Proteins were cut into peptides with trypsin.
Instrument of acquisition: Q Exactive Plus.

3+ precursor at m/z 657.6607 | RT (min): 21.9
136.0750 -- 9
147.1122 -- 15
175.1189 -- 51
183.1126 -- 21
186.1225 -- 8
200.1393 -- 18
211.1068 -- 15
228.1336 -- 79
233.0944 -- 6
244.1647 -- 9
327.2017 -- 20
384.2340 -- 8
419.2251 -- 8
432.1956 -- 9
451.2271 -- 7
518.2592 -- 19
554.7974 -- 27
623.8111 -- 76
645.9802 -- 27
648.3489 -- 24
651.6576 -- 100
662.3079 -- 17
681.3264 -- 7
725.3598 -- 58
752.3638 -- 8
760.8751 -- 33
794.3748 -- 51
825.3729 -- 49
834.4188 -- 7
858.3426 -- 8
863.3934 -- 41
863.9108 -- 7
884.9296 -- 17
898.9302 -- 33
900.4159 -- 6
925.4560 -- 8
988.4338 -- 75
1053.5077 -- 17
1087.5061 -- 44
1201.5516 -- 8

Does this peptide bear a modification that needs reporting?
Modifications to report: none.

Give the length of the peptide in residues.
16 residues.

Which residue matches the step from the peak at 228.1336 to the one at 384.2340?
Observed 156.1004, residue mass 156.1011, matched to arginine (R).

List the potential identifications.
QVRPEDNLRPEGEFER
Assignment confidence: 0.99

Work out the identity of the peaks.
651.6576 parent-H2O+++
228.1336 b2
623.8111 y10++
725.3598 b6
175.1189 y1
794.3748 y13++
863.3934 y7
898.9302 b15++
760.8751 b13++
554.7974 b9++
200.1393 a2
211.1068 b2-NH3
432.1956 y7++
752.3638 b13-NH3++
384.2340 b3
681.3264 y11++
451.2271 y3
863.9108 y14-NH3++
834.4188 b14++
Probably co-isolated: INVYYNEASGGK [z=2] - y1 147.1122, b3 327.2017, y5 419.2251, y7 662.3079, y8 825.3729, y9 988.4338, y10 1087.5061, y11 1201.5516